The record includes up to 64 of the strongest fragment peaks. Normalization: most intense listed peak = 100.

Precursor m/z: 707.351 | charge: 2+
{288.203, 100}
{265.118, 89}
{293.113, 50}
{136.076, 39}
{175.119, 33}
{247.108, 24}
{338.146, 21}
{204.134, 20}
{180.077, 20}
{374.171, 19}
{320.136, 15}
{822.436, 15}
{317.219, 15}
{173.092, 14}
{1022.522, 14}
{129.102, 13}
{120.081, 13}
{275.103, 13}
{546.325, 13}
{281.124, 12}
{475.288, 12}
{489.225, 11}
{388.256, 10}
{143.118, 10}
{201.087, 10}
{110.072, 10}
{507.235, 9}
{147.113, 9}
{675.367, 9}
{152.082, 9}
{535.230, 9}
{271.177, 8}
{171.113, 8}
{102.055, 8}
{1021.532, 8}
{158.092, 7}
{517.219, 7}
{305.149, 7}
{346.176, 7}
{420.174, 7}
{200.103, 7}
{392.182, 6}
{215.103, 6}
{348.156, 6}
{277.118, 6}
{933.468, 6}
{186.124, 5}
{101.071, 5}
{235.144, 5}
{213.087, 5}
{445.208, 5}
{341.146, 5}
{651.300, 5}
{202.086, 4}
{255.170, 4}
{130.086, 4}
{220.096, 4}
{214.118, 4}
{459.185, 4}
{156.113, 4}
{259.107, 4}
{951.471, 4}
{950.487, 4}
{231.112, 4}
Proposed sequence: EYVAQ[Deamidated]FEASALGK (98%)
Elemental formula: C64H96N14O22
Theoretical neutral mass: 1412.6824 Da
Cleavages seen: 11 of 12
Protein: Apolipoprotein A-I (APOA1, A0A9L0RR06)
Protein positions: 51-63
Protein's organism: Equus caballus
Neutral mass: 1412.687 Da
Order not shown by the fragments: E1-Y2
Annotated peaks:
m/z 102.055: a1
m/z 120.081: immonium F
m/z 129.102: y1-H2O
m/z 130.086: y1-NH3
m/z 136.076: immonium Y
m/z 143.118: VA-CO internal
m/z 147.113: y1
m/z 171.113: VA internal
m/z 173.092: AQ[Deamidated]-CO internal
m/z 186.124: y2-H2O
m/z 201.087: AQ[Deamidated] internal
m/z 204.134: y2
m/z 265.118: a2
m/z 275.103: b2-H2O
m/z 277.118: Q[Deamidated]F internal
m/z 293.113: b2
m/z 317.219: y3
m/z 348.156: AQ[Deamidated]F internal
m/z 374.171: b3-H2O
m/z 388.256: y4
m/z 392.182: b3
m/z 445.208: b4-H2O
m/z 475.288: y5
m/z 546.325: y6
m/z 675.367: y7
m/z 822.436: y8
m/z 933.468: y9-H2O
m/z 951.471: y9
m/z 1022.522: y10

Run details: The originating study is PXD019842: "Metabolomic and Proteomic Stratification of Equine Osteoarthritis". Organism(s): Equus caballus. Conditions of this sample: material: synovial fluid; extract: ProteoMiner depleted. Peptides were produced with trypsin as the protease. These spectra were measured on Q Exactive.